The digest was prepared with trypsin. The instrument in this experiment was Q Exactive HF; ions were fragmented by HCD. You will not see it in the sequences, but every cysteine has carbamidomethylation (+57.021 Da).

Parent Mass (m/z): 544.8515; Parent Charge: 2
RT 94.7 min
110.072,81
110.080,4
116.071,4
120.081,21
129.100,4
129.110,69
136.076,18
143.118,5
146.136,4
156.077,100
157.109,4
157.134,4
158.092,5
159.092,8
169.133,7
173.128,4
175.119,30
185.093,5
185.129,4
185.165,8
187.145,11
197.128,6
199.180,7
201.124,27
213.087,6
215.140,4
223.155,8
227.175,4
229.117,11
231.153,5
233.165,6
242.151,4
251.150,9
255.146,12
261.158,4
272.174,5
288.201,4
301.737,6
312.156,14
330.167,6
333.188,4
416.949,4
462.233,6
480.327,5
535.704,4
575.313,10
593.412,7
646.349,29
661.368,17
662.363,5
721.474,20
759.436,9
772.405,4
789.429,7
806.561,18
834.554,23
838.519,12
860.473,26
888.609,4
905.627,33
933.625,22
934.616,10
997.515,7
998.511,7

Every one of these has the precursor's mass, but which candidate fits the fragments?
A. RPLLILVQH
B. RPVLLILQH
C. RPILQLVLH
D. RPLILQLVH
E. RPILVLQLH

D.

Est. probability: 98%
Ions assigned: [(110.072, "imm. H"), (156.077, "y1"), (255.146, "y2"), (288.201, "b5-H2O^2"), (480.327, "b4"), (593.412, "b5"), (721.474, "b6"), (806.561, "a7"), (834.554, "b7"), (905.627, "a8"), (933.625, "b8")]